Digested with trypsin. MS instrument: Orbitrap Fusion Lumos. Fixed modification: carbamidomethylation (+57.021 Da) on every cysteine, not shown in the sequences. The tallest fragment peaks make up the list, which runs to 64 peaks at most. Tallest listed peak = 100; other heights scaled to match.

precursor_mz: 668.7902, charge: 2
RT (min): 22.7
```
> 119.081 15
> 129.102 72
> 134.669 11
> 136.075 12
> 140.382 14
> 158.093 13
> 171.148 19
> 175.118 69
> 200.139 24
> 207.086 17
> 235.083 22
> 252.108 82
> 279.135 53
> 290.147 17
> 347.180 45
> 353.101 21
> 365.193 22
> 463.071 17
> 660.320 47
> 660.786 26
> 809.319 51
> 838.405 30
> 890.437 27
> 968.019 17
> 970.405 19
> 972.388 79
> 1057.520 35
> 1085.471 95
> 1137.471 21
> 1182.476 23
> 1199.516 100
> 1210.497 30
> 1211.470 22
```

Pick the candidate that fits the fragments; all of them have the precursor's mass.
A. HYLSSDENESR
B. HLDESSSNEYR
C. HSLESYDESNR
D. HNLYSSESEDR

D, peptide HNLYSSESEDR.

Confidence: very strong
Assignments: 175.12 y1, 290.15 y2, 809.32 y7, 972.39 y8, 1085.47 y9, 1199.52 y10, 252.11 b2, 365.19 b3, 158.09 y1-NH3, 235.08 b2-NH3, 347.18 b3-H2O, 136.08 Y immonium